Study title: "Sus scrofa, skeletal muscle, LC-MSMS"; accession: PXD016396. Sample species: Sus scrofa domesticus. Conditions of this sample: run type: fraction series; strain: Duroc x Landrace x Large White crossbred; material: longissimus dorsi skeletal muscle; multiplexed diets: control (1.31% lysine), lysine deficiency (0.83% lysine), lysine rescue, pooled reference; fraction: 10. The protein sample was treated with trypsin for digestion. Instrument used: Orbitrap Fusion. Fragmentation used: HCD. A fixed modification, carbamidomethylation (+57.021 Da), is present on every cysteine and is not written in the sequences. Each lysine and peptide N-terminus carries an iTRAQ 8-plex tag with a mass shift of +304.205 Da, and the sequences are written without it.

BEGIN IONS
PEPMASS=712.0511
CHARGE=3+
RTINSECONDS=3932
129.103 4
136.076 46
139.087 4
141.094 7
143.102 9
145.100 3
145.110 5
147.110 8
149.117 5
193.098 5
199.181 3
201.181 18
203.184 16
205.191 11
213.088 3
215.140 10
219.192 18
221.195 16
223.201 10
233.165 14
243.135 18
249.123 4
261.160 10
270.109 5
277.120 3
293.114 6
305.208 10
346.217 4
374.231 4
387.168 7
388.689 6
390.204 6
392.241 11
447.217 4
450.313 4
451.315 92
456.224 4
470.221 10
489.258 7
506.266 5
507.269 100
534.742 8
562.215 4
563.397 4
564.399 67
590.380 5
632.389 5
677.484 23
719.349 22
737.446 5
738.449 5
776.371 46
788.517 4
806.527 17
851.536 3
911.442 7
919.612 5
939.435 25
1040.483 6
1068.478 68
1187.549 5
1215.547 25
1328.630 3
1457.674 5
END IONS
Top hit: SDPDGYEFLEILK
Match confidence: 0.99
Modifications: only the fixed ones
Elemental formula: C84[13C]14H152N20[15N]2O30
Theoretical neutral mass: 2133.1455 Da
Mass error: -6.6 ppm
Matched intensity: 74%
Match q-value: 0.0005
Observed mass: 2133.131 Da
Order taken from the database: P3-D4
Fragment assignments: 136.076 -> imm(Y); 213.088 -> int. DP; 215.140 -> int. LE-CO; 233.165 -> int. FL-CO; 243.135 -> int. LE; 249.123 -> int. EF-CO; 261.160 -> int. FL; 270.109 -> int. PDG; 277.120 -> int. EF; 293.114 -> int. YE; 390.204 -> int. EFL; 392.241 -> b1; 451.315 -> y1; 489.258 -> b2-H2O; 507.269 -> b2; 562.215 -> int. PDGYE; 564.399 -> y2; 677.484 -> y3; 719.349 -> b4; 776.371 -> b5; 788.517 -> y4-H2O; 806.527 -> y4; 911.442 -> a6; 919.612 -> y5; 939.435 -> b6; 1040.483 -> a7; 1068.478 -> b7; 1187.549 -> a8; 1215.547 -> b8; 1328.630 -> b9; 1457.674 -> b10